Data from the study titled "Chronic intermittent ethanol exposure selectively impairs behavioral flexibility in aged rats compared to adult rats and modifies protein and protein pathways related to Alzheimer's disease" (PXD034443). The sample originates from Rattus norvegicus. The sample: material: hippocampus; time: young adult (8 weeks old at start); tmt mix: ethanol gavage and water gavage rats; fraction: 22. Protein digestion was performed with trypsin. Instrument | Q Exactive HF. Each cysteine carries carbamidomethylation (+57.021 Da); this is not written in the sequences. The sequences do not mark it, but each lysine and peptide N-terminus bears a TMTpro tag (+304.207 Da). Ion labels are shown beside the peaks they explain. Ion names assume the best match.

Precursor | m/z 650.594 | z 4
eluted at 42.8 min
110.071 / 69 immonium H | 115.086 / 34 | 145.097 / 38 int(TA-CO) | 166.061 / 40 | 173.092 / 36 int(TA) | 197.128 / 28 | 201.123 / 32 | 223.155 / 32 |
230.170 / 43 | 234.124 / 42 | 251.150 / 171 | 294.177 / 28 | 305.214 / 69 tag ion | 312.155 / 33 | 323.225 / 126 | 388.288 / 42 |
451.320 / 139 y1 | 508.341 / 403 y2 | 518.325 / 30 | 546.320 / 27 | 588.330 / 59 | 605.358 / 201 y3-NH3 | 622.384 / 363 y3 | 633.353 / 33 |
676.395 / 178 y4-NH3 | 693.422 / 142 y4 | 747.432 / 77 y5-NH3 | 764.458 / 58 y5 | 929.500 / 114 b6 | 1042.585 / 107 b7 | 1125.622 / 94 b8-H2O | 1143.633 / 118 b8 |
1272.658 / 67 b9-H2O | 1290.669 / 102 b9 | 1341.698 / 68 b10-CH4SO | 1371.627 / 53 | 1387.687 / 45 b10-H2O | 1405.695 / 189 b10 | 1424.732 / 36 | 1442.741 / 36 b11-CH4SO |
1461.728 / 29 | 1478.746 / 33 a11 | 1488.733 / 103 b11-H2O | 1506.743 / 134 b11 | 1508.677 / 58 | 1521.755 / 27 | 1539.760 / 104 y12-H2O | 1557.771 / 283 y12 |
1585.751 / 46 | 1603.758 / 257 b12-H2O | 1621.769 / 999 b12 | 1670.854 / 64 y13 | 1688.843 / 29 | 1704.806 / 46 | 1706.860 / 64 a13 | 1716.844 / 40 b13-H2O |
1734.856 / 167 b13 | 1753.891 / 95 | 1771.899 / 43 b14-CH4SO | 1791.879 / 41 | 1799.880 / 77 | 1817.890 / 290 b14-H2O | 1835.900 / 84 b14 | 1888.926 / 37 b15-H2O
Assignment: LHTTGDLTM[Oxidation]DTDLTAANGK (99%)
Mods: oxidation on M9; Elemental formula: C97[13C]14H185N25[15N]4O39S; Matched intensity: 80%; Precursor neutral mass: 2598.347 Da